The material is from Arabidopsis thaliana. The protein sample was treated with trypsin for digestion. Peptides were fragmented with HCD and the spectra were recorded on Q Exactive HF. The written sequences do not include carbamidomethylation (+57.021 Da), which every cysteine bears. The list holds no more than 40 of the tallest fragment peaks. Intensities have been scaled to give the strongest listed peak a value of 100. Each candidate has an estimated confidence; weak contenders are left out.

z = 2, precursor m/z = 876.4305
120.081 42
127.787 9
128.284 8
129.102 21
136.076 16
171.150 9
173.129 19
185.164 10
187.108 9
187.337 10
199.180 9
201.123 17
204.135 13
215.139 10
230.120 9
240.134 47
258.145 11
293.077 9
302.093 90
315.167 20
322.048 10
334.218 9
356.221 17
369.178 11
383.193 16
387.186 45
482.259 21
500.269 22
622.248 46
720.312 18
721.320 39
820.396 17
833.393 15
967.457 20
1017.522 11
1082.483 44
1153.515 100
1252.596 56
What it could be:
#1 GTVELVADFVVCEEGK (prob. 99%)
Chemical formula: C76H122N18O27S; Cleavages seen: 10 of 15; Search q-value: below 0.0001
Identified fragments: y10 = 1153.52 | y11 = 1252.60 | b3-H2O = 240.13 | y5 = 622.25 | b4 = 387.19 | y9 = 1082.48 | Imm-F = 120.08 | y6 = 721.32 | b5 = 500.27 | b5-H2O = 482.26 | y1-H2O = 129.10 | y3-H2O = 315.17 | y8 = 967.46 | TV-CO internal = 173.13 | y7 = 820.40 | TV internal = 201.12 | y2 = 204.14 | b4-H2O = 369.18 | b3 = 258.15 | y2-NH3 = 187.11